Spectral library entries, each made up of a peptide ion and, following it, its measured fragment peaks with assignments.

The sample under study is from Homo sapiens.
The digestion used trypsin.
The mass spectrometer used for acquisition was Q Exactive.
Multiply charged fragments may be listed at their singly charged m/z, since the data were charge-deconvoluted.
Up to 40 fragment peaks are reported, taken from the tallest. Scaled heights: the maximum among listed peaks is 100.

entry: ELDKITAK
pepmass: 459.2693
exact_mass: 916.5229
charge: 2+
mass_to_charge: [899.523, 788.487, 747.286, 685.295, 675.405, 670.308, 619.230, 594.375, 591.274, 554.259, 432.283, 355.171, 319.199, 244.166, 244.129, 226.119, 225.124, 219.080, 218.150, 215.139, 201.124, 197.129, 187.145, 175.120, 171.077, 169.134, 159.092, 158.093, 154.050, 147.113, 145.097, 143.082, 136.076, 130.087, 129.103, 129.066, 120.081, 115.087, 102.055, 101.072]
i: [24, 6, 7, 10, 17, 11, 6, 9, 6, 12, 9, 15, 18, 16, 11, 12, 8, 22, 19, 31, 7, 23, 8, 40, 33, 7, 11, 6, 9, 52, 7, 20, 34, 41, 100, 8, 7, 11, 15, 9]
ann: [null, "y_7", null, null, "y_6", null, null, null, null, null, "y_4", null, "y_3", null, null, null, "b_2-H2O", null, "y_2", "a_2", "y_2-NH3", null, null, null, null, null, null, null, null, "y_1", null, null, null, "y_1-NH3", "y_1-H2O", null, null, null, "a_1", null]
Conf.: 99%

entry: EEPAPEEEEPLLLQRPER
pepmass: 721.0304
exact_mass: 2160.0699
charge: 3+
mass_to_charge: [1902.993, 1805.937, 1734.904, 1693.832, 1637.852, 1508.809, 1379.771, 1250.723, 1121.680, 830.482, 829.480, 730.411, 659.374, 588.337, 475.254, 421.172, 366.130, 348.120, 347.191, 338.135, 334.107, 251.103, 242.285, 231.098, 227.103, 223.108, 201.124, 199.108, 175.120, 173.129, 169.098, 159.092, 147.113, 141.102, 136.076, 130.087, 129.103, 128.107, 120.081, 104.053]
i: [32, 12, 100, 14, 29, 48, 20, 16, 28, 38, 22, 40, 23, 13, 13, 18, 69, 22, 20, 13, 13, 12, 17, 14, 15, 17, 23, 13, 17, 34, 15, 18, 25, 20, 77, 14, 31, 22, 29, 14]
ann: ["y_16", "y_15", "y_14", null, "y_13", "y_12", "y_11", "y_10", "y_9", null, null, null, null, null, null, null, null, null, null, "b_3-H2O", null, null, null, "a_2", null, null, null, null, "y_1", null, null, null, null, null, null, null, null, null, null, null]
Conf.: 99%

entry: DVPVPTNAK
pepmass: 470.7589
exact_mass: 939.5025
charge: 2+
mass_to_charge: [939.475, 907.429, 811.324, 740.286, 726.417, 629.363, 583.332, 530.294, 513.275, 512.284, 484.264, 445.212, 433.241, 384.188, 347.204, 332.193, 325.104, 313.152, 297.109, 292.170, 246.157, 242.636, 233.630, 215.103, 200.086, 199.108, 197.129, 187.108, 175.120, 169.134, 169.098, 147.113, 142.087, 136.076, 130.087, 129.103, 127.087, 120.081, 110.072, 102.056]
i: [3, 18, 4, 8, 15, 5, 8, 100, 3, 7, 17, 5, 3, 9, 13, 5, 5, 5, 3, 6, 3, 15, 6, 6, 6, 5, 26, 49, 16, 68, 4, 8, 3, 6, 5, 16, 9, 4, 14, 13]
ann: [null, null, null, null, "y_7", "y_6", null, "y_5", null, "y_5-H2O", null, null, "y_4", "internal PTNA", null, "y_3", null, "internal PTN", null, null, null, null, null, "b_2", null, null, null, "a_2", null, null, null, "y_1", null, null, "y_1-NH3", "y_1-H2O", null, null, null, null]
Conf.: 99%